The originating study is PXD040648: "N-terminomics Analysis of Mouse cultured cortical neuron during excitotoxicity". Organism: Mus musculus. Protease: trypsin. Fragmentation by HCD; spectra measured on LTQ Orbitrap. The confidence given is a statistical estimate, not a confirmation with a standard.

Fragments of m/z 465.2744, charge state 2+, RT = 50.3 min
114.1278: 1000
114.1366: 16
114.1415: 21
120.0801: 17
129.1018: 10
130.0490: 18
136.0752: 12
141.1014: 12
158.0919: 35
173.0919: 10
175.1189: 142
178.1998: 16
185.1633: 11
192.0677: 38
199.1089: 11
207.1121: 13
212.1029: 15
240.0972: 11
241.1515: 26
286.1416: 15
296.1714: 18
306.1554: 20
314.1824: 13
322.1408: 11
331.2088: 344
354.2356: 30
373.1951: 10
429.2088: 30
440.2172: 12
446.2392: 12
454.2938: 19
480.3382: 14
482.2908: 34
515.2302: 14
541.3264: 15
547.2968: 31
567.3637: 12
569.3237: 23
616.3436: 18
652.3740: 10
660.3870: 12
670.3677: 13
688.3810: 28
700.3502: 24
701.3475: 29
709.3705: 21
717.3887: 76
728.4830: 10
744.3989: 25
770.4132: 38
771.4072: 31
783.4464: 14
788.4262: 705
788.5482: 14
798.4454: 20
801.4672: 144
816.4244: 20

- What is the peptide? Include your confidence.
  * [Dimethyl]-LATGLDGVR - 90%

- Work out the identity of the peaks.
  114.1278 (a1+); 158.0919 (y1-NH3+); 173.0919 (internal AT); 175.1189 (y1+); 185.1633 (a2+); 286.1416 (internal GLD); 314.1824 (y3-NH3+); 331.2088 (y3+); 429.2088 (y4-NH3+); 446.2392 (y4+); 616.3436 (y6+); 717.3887 (y7+); 770.4132 (y8-H2O+); 771.4072 (y8-NH3+); 788.4262 (y8+)

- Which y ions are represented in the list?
  y1, y3, y4, y6, y7 and y8.

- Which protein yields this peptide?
  Opioid binding protein/cell adhesion molecule-like (Opcml, G5E8G3), residues 263 to 271.

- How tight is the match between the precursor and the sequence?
  The m/z calculates to 465.2744, so the error is +0.1 ppm.